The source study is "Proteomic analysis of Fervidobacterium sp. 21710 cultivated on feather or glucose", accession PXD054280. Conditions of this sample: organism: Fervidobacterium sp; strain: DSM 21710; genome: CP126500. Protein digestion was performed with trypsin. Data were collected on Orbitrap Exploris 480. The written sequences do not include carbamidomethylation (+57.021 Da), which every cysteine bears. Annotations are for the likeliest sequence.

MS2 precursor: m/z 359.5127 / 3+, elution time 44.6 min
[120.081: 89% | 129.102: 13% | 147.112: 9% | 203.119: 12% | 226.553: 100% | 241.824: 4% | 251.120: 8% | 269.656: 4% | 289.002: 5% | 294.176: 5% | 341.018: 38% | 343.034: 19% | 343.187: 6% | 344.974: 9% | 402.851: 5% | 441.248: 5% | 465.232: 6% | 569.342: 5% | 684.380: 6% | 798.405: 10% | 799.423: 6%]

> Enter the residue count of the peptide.
8 residues in total.

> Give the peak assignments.
mz,ion
147.112,y1
294.176,y2
441.248,y3
569.342,y4
684.380,y5
798.405,y6
465.232,y7(2+)
129.102,y1-H2O
251.120,a2
120.081,imm. F

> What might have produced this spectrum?
FMNDKFFK - 99%

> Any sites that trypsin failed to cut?
Uncut after K5; total 1.

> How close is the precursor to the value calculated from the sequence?
m/z (calc) = 359.5126; error = +0.2 ppm.

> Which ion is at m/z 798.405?
The peak at m/z 798.405 is assigned to y6, which represents the last 6 residues (NDKFFK), charge 1+.

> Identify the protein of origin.
Sugar ABC transporter substrate-binding protein (JM64_06120, A0A172T3P0, Fervidobacterium pennivorans), residues 353 to 360; number of other genes with the same peptide: 1.